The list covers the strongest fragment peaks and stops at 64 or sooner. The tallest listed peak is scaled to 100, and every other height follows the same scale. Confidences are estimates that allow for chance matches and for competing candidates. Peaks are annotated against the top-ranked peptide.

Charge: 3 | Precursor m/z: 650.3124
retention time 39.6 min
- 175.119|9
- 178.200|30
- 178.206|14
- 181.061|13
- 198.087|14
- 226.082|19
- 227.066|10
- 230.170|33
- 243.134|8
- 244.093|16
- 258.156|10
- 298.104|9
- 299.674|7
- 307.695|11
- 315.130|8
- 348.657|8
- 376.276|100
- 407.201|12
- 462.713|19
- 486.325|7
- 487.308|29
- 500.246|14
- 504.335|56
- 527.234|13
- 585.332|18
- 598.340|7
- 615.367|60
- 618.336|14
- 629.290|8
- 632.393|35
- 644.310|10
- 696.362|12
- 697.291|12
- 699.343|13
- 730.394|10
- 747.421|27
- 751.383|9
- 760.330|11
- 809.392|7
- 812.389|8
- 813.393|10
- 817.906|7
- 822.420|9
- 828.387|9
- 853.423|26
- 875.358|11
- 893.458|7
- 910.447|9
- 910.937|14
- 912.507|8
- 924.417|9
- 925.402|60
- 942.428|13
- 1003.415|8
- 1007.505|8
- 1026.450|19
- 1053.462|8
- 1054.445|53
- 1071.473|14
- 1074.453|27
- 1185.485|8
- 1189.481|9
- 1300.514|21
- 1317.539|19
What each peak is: b2-H2O 226.082, b2-NH3 227.066, whole tag 230.170, b2 244.093, b3-NH3 298.104, b3 315.130, b6-H2O^2+ 348.657, y1 376.276, b8-H2O^2+ 462.713, y2-H2O 486.325, y2-NH3 487.308, internal-DRLD 500.246, y2 504.335, b9-H2O^2+ 527.234, y3-NH3 615.367, y3 632.393, precursor-H2O^3+ 644.310, y9^2+ 696.362, b6-NH3 697.291, y4-NH3 730.394, y4 747.421, b7-H2O 809.392, y11^2+ 817.906, y12^2+ 853.423, y13^2+ 910.937, b8-H2O 924.417, b8-NH3 925.402, b8 942.428, y6 1007.505, b9-H2O 1053.462, b9-NH3 1054.445, b9 1071.473, b10-NH3 1185.485, b11-NH3 1300.514, b11 1317.539
First choice: QDAQDRLDEMDQQK(tmt)
Assignment confidence: 0.99
Molecular formula: C75[13C]4H130N23[15N]O31S; Explained intensity: 69%; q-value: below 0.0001; Protein: Epidermal growth factor receptor substrate 15-like 1 (Eps15l1, Q60902); Measured neutral mass: 1947.915 Da

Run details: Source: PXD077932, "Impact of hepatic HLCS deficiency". Source species: Mus musculus. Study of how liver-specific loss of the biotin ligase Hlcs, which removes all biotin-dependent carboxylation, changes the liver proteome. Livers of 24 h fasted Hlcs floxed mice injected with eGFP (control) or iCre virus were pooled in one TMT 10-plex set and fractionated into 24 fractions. Sample conditions: run type: fraction series; material: liver; genotype: Hlcs floxed; time: 24 h fasted; tmt mix: eGFP-injected control and iCre-injected Hlcs liver knockout; fraction: 21. Digestion of the proteins employed trypsin. The peptide ions were fragmented by HCD; the mass spectrometer was Orbitrap Fusion Lumos.